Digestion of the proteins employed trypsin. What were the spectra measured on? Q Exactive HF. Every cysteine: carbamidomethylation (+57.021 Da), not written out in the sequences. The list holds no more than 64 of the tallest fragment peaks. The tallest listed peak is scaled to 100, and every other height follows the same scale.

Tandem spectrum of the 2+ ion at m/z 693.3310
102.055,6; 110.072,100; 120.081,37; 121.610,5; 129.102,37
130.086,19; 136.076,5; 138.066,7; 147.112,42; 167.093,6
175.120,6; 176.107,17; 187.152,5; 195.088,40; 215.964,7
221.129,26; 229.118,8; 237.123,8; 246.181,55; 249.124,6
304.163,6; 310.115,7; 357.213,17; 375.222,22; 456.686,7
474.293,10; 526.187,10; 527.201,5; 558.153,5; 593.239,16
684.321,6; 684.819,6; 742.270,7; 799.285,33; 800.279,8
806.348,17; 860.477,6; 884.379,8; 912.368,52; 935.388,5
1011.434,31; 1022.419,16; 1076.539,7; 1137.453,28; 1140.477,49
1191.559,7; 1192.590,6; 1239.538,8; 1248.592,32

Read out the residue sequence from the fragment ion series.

The precursor at m/z 693.3310, charge 2+, has a neutral mass of 1384.647 Da.

Series: y; read from: C-terminus; start: water plus a proton (19.018):
y1 147.112: +128.094 = K
y2 246.181: +99.069 = V
y3 375.222: +129.041 = E
y4 474.293: +99.071 = V
y? 860.477: +386.184 = an open gap
y? 1076.539: +216.062 = a gap that may be D + T, or E + S (this step gives no order)
y? 1191.559: +115.020 = maybe D
y? 1248.592: +57.033 = G
Gap between the last y ion and the whole peptide (MH+): 137.06 = H

b ladder as read from the N-terminus, with a proton (1.007) as the base:
b2 195.088: +194.081 = a gap that may be G + H (this step gives no order)
b3 310.115: +115.027 = maybe D
b5 526.187: +216.072 = a gap that may be D + T, or E + S (this step gives no order)
b7 742.270: +216.083 = a gap that may be D + T, or E + S (this step gives no order)
b8 799.285: +57.015 = G
b9 912.368: +113.083 = L/I
b10 1011.434: +99.066 = V
b11 1140.477: +129.043 = E
b12 1239.538: +99.061 = V
Subtracting water and the last b ion from MH+: 128.11 = K

These steps get as far as HG[gap 115.027][gap 216.072][gap 216.083]GLVEVK, leaving the gaps open. L stands for leucine or isoleucine, which have the same mass.

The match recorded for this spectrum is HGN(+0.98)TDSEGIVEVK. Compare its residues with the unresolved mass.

115.027 = N(+0.98) (calculated 115.027)
216.072 = TD (calculated 216.075)
216.083 = SE (calculated 216.075)
Whole peptide: calculated 1384.647 Da, measured 1384.647.

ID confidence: 99%
Fragment annotation: 102.055: Imm-E, 110.072: Imm-H, 129.102: y1-H2O, 130.086: y1-NH3, 147.112: y1, 167.093: a2, 195.088: b2, 229.118: int. VE, 246.181: y2, 310.115: b3, 357.213: y3-H2O, 375.222: y3, 456.686: b9++, 474.293: y4, 526.187: b5, 684.321: p-H2O++, 684.819: p-NH3++, 742.270: b7, 799.285: b8, 860.477: y8, 912.368: b9, 1011.434: b10, 1076.539: y10, 1140.477: b11, 1191.559: y11, 1239.538: b12, 1248.592: y12